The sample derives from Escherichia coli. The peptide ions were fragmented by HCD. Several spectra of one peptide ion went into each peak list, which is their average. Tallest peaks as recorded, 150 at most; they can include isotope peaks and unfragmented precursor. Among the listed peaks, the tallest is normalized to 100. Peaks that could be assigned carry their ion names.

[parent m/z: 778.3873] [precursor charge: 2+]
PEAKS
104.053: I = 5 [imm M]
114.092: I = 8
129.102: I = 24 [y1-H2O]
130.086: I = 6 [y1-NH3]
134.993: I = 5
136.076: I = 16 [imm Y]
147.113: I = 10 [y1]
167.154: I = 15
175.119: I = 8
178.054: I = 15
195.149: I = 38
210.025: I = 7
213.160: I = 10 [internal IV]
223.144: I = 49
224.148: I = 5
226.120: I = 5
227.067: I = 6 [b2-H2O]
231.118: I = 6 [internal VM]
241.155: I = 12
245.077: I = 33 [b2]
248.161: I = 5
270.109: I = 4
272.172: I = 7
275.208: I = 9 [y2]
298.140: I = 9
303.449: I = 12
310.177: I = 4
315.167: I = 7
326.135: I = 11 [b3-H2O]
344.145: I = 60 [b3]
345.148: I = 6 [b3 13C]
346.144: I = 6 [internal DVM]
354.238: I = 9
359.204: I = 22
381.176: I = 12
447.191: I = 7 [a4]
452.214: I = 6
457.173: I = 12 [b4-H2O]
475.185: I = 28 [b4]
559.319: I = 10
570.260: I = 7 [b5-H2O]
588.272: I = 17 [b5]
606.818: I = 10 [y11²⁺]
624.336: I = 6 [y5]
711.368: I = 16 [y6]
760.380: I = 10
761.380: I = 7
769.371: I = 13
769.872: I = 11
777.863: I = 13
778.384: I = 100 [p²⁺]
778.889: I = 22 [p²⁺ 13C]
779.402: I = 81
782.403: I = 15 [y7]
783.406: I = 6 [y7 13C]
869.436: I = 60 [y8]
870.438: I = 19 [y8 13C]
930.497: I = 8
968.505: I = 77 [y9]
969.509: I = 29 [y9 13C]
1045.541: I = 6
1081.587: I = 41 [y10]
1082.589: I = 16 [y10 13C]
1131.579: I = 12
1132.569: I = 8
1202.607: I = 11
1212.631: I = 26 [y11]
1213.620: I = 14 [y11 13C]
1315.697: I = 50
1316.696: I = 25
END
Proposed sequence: EDVMIVSASGYEKK (confidence 0.99)
Mods: none
Molecular formula: C67H110N16O24S
Explained intensity: 58%
Cleavages seen: 10 of 13
Residues whose order the peaks leave open: E1-D2, G10-E12